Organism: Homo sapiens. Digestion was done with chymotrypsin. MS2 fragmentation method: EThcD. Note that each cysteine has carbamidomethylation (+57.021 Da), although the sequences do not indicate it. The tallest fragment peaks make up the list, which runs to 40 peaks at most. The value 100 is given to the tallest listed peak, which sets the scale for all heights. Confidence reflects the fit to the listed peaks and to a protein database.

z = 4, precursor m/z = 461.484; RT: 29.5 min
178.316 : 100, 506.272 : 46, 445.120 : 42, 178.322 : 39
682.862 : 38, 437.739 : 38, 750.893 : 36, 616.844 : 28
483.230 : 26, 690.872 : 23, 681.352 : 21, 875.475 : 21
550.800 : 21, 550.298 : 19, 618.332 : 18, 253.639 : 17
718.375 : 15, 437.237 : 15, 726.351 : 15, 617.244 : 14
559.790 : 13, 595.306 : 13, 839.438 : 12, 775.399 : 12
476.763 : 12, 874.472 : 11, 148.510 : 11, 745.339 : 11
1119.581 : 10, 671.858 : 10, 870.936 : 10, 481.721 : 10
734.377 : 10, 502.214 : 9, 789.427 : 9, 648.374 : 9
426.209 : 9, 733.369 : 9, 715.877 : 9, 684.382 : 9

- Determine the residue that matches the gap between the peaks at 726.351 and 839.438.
  The observed gap, 113.087, agrees with the residue mass of leucine or isoleucine (L/I), 113.084.

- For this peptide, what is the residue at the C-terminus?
  It is phenylalanine (F).

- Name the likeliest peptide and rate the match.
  {"SSPHGKDLLFKDSAHGF": "99%"}

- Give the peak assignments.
  c14++ 750.893 | c5+ 483.230 | z12++ 681.352 | c10++ isotope 550.800 | c10++ 550.298 | c7+ 726.351 | z6+ 617.244 | z10++ 559.790 | c8+ 839.438 | c9++ 476.763 | z7+ 745.339 | z10+H+ 1119.581 | c12++ 671.858 | z5+ 502.214 | c4+ 426.209 | b14-H2O++ 733.369

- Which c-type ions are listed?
  c4, c5, c7, c8, c9, c10, c12 and c14.

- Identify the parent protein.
  Serotransferrin (TF, P02787), residues 305 to 321.

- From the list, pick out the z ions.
  z5, z6, z7, z10 and z12.

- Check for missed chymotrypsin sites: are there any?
  The count is 3, after L8, L9 and F10.